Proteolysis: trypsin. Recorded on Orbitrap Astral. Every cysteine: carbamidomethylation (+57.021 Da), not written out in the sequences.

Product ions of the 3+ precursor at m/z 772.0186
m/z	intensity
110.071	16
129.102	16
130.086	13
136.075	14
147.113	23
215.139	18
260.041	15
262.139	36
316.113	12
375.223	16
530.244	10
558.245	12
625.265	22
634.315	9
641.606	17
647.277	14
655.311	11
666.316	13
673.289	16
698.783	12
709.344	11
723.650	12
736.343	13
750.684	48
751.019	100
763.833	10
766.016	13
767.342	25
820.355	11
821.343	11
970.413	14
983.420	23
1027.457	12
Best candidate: TREGNDFYHEM(ox)KDSNVLDK
Match probability: 0.90
Molecular formula: C97H148N28O36S; Calculated monoisotopic mass: 2313.0332 Da; Explained intensity: 67%
Assigned peaks:
p-CH4SO 3+ M+1	751.019
p-CH4SO 3+	750.684
y2	262.139
y1	147.113
b8	983.420
b10 2+	625.265
y1-H2O	129.102
b6	673.289
Imm-H	110.071
y3	375.223
b16 2+	970.413
Imm-Y	136.075
y1-NH3	130.086
p-H2O 3+	766.016
y11 2+	666.316
b11 2+	698.783
b7	820.355
y11-CH4SO 2+	634.315